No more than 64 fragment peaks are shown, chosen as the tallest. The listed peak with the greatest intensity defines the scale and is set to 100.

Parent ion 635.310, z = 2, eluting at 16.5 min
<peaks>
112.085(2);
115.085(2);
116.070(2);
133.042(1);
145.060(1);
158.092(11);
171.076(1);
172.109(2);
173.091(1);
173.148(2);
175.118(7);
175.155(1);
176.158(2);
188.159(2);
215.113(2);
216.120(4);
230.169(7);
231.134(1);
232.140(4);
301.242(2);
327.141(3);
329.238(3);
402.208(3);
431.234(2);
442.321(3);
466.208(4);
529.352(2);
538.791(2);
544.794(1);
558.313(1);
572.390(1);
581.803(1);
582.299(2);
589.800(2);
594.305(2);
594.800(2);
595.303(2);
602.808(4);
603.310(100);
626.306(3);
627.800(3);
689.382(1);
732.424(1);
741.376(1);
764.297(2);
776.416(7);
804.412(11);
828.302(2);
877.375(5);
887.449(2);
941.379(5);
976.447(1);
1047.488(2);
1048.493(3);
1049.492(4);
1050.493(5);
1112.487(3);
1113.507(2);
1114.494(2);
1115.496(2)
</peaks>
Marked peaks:
ion	m/z
y1 +R	175.118
y2 +G	232.140
y4 +M(+15.99)S	466.208
y7 +SC(+57.02)D	828.302
y8 +L	941.379
b1 +(+229.16)-V	329.238
b2 +L	442.321
b3 +S	529.352
b4 +C(+57.02)	689.382
b5 +D	804.412
y1-NH3	158.092
y2-NH3	215.113
y4-CH4SO	402.208
y7-CH4SO	764.297
y8-CH4SO	877.375
b6-CH4SO	887.449
a1	301.242
a5	776.416
p-CH4SO^2+	603.310
p-H2O^2+	626.306
Imm-R-NH3	112.085
Imm-C(cam)	133.042
intact tag	230.169
Best hit: (+229.16)-VLSC(+57.02)DM(+15.99)SGR, probability 99%
Chemical formula: C47[13C]4H89N14[15N]O18S2
Backbone bonds with an ion: 7 of 8
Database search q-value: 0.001
Precursor neutral mass: 1268.605 Da

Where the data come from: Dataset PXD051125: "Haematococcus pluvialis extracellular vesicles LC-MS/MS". The sample: organism: Haematococcus pluvialis; material: extracellular vesicles from culture medium; treatment: high light (350 µmol/m2/s) and sodium acetate (45 mM) stress; extract: exosome protein extraction kit, tryptic peptides; method: TMT labelling, HPLC fractionation, LC-MS/MS. Enzyme: trypsin.